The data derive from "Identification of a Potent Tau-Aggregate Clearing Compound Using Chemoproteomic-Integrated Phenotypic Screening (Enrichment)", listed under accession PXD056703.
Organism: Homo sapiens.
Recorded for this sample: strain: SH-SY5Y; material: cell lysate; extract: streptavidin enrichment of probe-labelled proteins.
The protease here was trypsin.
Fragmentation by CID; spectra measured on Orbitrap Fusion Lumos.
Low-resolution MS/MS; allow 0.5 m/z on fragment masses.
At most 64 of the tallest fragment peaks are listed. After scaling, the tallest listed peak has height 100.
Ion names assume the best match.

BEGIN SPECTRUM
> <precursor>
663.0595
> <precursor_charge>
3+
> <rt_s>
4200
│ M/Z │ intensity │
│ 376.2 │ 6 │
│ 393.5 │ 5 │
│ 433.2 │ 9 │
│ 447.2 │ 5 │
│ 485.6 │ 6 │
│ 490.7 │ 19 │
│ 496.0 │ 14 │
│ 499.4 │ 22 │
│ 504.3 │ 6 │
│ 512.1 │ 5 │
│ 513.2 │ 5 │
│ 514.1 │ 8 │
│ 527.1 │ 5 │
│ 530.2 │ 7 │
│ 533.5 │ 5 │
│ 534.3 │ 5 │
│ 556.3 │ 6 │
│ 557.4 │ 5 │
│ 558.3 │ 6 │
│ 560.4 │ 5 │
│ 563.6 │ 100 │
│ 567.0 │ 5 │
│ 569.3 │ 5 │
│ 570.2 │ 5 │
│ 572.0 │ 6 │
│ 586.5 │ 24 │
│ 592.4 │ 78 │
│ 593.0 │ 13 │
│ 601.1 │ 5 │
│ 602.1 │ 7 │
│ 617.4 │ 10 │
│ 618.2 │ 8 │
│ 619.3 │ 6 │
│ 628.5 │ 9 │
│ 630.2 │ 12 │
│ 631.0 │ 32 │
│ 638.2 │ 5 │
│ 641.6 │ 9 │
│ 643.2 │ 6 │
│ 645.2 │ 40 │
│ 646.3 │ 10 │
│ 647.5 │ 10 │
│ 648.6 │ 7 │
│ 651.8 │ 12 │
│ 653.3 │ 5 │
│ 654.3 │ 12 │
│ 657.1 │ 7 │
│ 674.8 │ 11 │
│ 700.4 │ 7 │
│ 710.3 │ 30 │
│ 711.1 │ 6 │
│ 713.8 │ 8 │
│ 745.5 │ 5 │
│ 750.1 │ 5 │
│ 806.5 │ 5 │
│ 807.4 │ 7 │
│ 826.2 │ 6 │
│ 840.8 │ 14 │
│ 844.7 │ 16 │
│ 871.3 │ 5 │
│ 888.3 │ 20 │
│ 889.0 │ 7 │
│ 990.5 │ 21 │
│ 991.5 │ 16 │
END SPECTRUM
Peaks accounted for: y12+++ = 563.6; y13+++ = 592.4; b11-H2O++ = 631.0; y9++ = 710.3; b8++ = 499.4; y7+ = 990.5; y13++ = 888.3; y7+ 13C = 991.5; y12++ = 844.7; y7++ = 496.0; y14+++ = 630.2; y8++ = 674.8; y2+ = 433.2; b12++ = 713.8; y1+ = 376.2; b6+ = 569.3; y10++ = 745.5
Putative peptide: VLSPTAAK(tmt)PSPFEGK(tmt) (0.99)
Modifications: a TMT 6/10/11-plex tag on K8 and a TMT 6/10/11-plex tag on K15
Molecular formula: C86[13C]8H153N19[15N]2O25
Share of listed intensity explained: 51%
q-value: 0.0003
Taxon: Homo sapiens
Measured neutral mass: 1986.157 Da
Order not fixed by the main ion series: P4-T5, P9-F12